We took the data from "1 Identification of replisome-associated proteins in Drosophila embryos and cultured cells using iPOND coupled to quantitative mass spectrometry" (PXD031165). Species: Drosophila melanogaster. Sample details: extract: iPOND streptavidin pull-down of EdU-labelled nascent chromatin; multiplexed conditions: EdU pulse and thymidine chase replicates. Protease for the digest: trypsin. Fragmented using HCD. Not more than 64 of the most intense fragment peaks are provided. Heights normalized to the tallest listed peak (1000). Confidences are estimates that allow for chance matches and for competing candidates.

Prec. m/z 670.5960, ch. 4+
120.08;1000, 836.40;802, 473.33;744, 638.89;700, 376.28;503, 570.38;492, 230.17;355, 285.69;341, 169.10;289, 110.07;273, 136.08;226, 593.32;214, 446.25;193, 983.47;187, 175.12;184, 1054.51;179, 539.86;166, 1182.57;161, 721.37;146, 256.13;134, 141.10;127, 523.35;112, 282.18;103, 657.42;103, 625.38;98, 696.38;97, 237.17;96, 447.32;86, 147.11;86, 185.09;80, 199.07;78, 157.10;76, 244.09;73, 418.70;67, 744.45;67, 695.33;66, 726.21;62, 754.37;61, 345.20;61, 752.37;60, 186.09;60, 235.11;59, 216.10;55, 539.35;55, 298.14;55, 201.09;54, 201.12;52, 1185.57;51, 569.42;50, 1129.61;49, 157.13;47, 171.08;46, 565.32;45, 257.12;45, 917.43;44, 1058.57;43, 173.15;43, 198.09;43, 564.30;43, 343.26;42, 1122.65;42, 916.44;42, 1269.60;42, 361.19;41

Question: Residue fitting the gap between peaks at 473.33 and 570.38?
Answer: The peaks are 97.05 apart, matching proline (P) with residue mass 97.05.

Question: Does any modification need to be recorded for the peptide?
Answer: Yes, as follows: a TMT 6/10/11-plex tag on the N-terminus and a TMT 6/10/11-plex tag on K22.

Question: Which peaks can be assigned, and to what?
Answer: [(376.28, "y1 +K(+229.16)"), (473.33, "y2 +P"), (237.17, "y2^2"), (570.38, "y3 +P"), (285.69, "y3^2"), (657.42, "y4 +S"), (744.45, "y5 +S"), (1058.57, "y9"), (1129.61, "y10 +A"), (345.20, "b1 +(+229.16)-D"), (446.25, "b2 +T"), (593.32, "b3 +F"), (721.37, "b4 +Q"), (836.40, "b5 +D"), (983.47, "b6 +F"), (1054.51, "b7 +A"), (1182.57, "b8 +Q"), (1269.60, "b9 +S"), (565.32, "a3"), (141.10, "int PA-CO"), (157.10, "int SP-CO"), (169.10, "int PA"), (185.09, "int SP"), (186.09, "int AGG"), (198.09, "int QS-H2O"), (201.09, "int AE"), (216.10, "int QS"), (244.09, "int QD"), (256.13, "int SPA"), (257.12, "int AGGA"), (282.18, "int PAI"), (120.08, "imm(F)"), (230.17, "intact tag")]

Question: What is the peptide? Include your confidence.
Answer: (+229.16)-DTFQDFAQSPAIAGGAESSPPK(+229.16)
Confidence in the match: near certain

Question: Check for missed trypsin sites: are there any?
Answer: Missed sites: 0.

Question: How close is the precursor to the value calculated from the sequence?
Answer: Calculated m/z: 670.5971; error: -1.7 ppm.

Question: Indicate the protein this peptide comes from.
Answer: MICOS complex subunit MIC13 homolog QIL1 (QIL1, Q9VVH3), residues 101 to 122.

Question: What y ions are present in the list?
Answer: y1, y2, y3, y4, y5, y9 and y10.